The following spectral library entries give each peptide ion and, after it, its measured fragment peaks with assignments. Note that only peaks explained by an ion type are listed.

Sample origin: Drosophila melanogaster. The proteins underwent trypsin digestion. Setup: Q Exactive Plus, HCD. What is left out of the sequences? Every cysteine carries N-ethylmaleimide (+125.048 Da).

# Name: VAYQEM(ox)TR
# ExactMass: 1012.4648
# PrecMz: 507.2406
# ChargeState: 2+
72.082 : 99% <immonium V>, 84.045 : 13% <immonium E-H2O>, 101.071 : 22% <immonium Q>, 102.055 : 13% <immonium E>, 136.076 : 100% <immonium Y>, 143.118 : 54% <a2>, 171.113 : 55% <b2>, 175.119 : 28% <y1>,
292.129 : 20% <internal YQ>, 422.187 : 49% <y6 2+>, 423.204 : 13% <y3>, 552.245 : 58% <y4>, 616.304 : 14% <y5-CH4SO>, 680.304 : 40% <y5>, 779.367 : 28% <y6-CH4SO>, 843.366 : 51% <y6>,
914.399 : 18% <y7>
$$$$
Probability: 99%